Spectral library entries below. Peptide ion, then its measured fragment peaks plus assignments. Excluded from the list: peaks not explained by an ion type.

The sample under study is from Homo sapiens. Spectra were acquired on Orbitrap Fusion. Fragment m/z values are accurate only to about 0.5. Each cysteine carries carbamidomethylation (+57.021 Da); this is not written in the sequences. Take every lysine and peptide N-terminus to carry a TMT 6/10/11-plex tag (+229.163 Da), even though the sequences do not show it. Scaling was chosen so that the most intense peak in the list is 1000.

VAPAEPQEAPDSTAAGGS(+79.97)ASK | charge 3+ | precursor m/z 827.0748
```text
329.21;93 "b1"
376.20;82 "y1"
400.20;159 "b2"
463.22;173 "y2"
526.17;100 "b8++"
534.20;97 "y3"
568.22;119 "b4"
603.24;70 "y4-H3PO4"
660.36;120 "y5-H3PO4"
669.38;115 "a5"
697.37;1000 "b5"
698.45;94 "b5 isotope"
717.27;346 "y6-H3PO4"
718.27;41 "y6-H3PO4 isotope"
788.35;253 "y7-H3PO4"
815.30;104 "y6"
859.42;120 "y8-H3PO4"
886.32;72 "y7"
922.38;111 "b7"
957.39;46 "y8"
1047.41;47 "y10-H3PO4"
1051.48;246 "b8"
1105.45;41 "b9-NH3"
1122.50;476 "b9"
1123.43;119 "b9 isotope"
1259.48;239 "y12-H3PO4"
1357.53;38 "y12"
```
Reliability: good

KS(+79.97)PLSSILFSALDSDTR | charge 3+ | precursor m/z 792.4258
```text
276.11;678 "y2"
328.64;959 "b2-H3PO4++"
377.56;584 "b2++ or b3-H3PO4++"
478.27;382 "y4"
482.70;427 "b4++"
577.30;367 "b7-H3PO4++"
633.81;937 "b8-H3PO4++"
656.40;406 "b2-H3PO4"
682.65;1000 "b8++"
706.19;318 "y6"
826.44;346 "b11-H2O++"
835.61;289 "b11++"
843.05;216 "b12-H3PO4++"
864.29;517 "y8"
865.35;285 "y8 isotope"
892.02;383 "b12++"
900.47;436 "b13-H3PO4++"
940.38;234 "b13-H2O++"
949.34;417 "b13++"
1001.43;870 "b15-H3PO4++"
1011.35;493 "y9"
1041.48;346 "b15-H2O++"
1050.31;474 "b15++"
1124.46;519 "y10"
1324.46;219 "y12"
1621.66;442 "y15"
1622.72;318 "y15 isotope"
```
Reliability: firm

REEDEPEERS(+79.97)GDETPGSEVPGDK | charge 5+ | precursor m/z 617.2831
```text
323.17;1000 "y4++ or b3++"
376.21;206 "y1"
380.22;155 "b4++"
444.58;105 "b5++"
491.29;131 "y2"
548.25;389 "y3"
549.25;80 "y3 isotope"
623.46;91 "b13+++"
645.27;767 "y4"
646.25;200 "y4 isotope"
651.09;381 "y16-H2O+++ or b14-H2O+++"
704.73;115 "b17-H3PO4+++"
708.46;162 "b16+++"
731.39;322 "a4 or b17-H2O+++"
734.71;56 "b10-H3PO4++"
747.88;162 "b18-H3PO4+++"
759.35;91 "b4"
820.84;93 "b12-H3PO4++"
869.97;53 "b12++"
934.40;40 "b13++"
936.01;117 "b14-H3PO4++ or y16-H3PO4++"
976.10;132 "y16-H2O++ or b14-H2O++"
1056.49;58 "b17-H3PO4++"
1170.08;59 "b18++"
```
Reliability: good